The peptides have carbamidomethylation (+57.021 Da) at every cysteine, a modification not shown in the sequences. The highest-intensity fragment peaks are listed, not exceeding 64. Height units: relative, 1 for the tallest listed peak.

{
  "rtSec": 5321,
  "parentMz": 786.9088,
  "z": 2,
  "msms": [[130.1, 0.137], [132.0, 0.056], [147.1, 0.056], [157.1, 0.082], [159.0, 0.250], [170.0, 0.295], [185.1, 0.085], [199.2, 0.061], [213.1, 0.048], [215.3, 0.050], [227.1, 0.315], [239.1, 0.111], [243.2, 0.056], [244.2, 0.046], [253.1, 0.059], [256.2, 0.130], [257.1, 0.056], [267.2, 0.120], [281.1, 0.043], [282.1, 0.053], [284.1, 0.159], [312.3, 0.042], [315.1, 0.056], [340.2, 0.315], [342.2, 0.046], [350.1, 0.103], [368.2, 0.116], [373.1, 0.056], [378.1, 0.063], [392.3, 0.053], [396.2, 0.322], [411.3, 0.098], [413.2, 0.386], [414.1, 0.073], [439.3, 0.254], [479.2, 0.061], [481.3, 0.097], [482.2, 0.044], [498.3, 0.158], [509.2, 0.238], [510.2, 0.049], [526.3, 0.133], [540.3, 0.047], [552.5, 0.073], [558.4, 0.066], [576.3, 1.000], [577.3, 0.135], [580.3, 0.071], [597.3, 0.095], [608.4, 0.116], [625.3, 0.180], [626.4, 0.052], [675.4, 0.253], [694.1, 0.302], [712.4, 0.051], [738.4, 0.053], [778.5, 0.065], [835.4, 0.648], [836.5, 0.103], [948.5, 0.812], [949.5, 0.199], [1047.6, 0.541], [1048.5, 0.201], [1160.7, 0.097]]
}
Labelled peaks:
m/z 147.1: y1 +K
m/z 392.3: y4 +GST
m/z 479.2: y5 +S
m/z 576.3: y6 +P
m/z 675.4: y7 +V
m/z 835.4: y8 +C
m/z 948.5: y9 +I
m/z 1047.6: y10 +V
m/z 1160.7: y11 +I
m/z 694.1: y13++ +PE
m/z 284.1: b2 +WP
m/z 413.2: b3 +E
m/z 526.3: b4 +I
m/z 625.3: b5 +V
m/z 738.4: b6 +I
m/z 130.1: y1-NH3
m/z 558.4: y6-H2O
m/z 256.2: a2
m/z 498.3: a4
m/z 597.3: a5
m/z 414.1: b3 isotope
m/z 577.3: y6 isotope
m/z 626.4: b5 isotope
m/z 836.5: y8 isotope
m/z 949.5: y9 isotope
m/z 1048.5: y10 isotope
Best hit: WPEIVICVPSGSTK
How sure: secure, 99%
Mods: only the fixed ones
Calculated monoisotopic mass: 1571.8018 Da
Precursor error: +0.8 ppm
Explained intensity: 60%
Order not shown by the fragments: G11-T13

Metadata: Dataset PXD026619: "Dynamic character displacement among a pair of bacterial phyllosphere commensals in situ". Species listed for the study: Rhizobium sp. Leaf68 and Sphingomonas sp. Leaf257. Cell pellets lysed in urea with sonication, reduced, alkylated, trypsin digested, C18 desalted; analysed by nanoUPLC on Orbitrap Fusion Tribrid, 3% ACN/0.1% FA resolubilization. Protein digestion was performed with trypsin. The mass spectrometer used was Orbitrap Fusion, with HCD as the fragmentation method. Fragment m/z values are accurate only to about 0.5.